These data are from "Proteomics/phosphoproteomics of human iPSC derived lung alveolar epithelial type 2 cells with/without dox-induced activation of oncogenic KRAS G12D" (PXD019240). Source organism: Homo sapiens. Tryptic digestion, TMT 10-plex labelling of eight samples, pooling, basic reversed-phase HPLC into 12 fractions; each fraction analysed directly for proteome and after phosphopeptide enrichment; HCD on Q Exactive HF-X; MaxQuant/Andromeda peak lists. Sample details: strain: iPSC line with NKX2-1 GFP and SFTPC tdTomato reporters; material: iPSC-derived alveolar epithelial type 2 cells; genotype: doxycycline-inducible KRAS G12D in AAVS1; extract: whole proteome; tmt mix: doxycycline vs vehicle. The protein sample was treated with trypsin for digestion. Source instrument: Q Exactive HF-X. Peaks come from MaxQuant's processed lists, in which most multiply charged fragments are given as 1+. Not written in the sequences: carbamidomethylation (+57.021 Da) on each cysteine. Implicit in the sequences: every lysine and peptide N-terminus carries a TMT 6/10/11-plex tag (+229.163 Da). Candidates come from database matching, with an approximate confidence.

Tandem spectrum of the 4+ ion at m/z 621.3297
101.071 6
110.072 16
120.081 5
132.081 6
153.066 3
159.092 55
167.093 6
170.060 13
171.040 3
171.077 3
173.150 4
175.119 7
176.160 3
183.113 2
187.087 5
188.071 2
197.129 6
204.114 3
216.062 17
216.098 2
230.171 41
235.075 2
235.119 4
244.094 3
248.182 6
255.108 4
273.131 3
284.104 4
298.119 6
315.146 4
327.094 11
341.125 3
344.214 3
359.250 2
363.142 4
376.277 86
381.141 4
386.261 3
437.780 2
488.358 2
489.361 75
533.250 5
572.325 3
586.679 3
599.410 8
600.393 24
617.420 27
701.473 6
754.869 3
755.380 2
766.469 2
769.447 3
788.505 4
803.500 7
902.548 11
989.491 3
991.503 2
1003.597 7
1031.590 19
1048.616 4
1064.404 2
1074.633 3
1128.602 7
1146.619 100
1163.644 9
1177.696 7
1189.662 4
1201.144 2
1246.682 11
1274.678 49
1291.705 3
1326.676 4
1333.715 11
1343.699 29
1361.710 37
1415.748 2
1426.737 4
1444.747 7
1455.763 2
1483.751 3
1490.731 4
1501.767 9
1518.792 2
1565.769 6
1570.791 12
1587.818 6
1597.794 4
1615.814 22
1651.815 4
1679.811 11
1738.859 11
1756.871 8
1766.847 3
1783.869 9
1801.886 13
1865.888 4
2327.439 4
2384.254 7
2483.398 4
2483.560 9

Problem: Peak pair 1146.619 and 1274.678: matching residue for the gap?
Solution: The interval measures 128.059 and matches glutamine (Q), residue mass 128.059.

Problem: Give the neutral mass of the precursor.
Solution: Evaluating 4 × (m/z − 1.00728) gives 2481.290 Da.

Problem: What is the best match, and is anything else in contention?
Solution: {"NKSNEDQSM[+15.9949]GNWQIK": "firm"}

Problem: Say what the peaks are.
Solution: 101.071 [immonium Q] | 159.092 [immonium W] | 216.098 [int(QS)] | 230.171 [tag ion] | 235.075 [int(SM[+15.9949])] | 244.094 [int(NE)] | 315.146 [int(WQ)] | 344.214 [b1] | 359.250 [y1-NH3] | 376.277 [y1] | 489.361 [y2] | 599.410 [y3-H2O] | 600.393 [y3-NH3] | 617.420 [y3] | 701.473 [b2] | 754.869 [b9(2+)] | 788.505 [b3] | 803.500 [y4] | 902.548 [b4] | 1003.597 [a5] | 1031.590 [b5] | 1128.602 [b6-H2O] | 1146.619 [b6] | 1246.682 [a7] | 1274.678 [b7] | 1333.715 [a8] | 1343.699 [b8-H2O] | 1361.710 [b8] | 1444.747 [b9-CH4SO] | 1490.731 [b9-H2O] | 1501.767 [b10-CH4SO] | 1565.769 [b10] | 1615.814 [b11-CH4SO] | 1651.815 [a11] | 1679.811 [b11] | 1801.886 [b12-CH4SO] | 1865.888 [b12]

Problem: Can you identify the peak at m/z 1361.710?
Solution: mz=1361.710; ion=b8; description=the first 8 residues (NKSNEDQS), charge 1+

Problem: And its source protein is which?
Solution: Prelamin-A/C (LMNA, P02545), residues 456 to 470.

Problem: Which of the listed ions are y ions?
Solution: y1, y2, y3 and y4.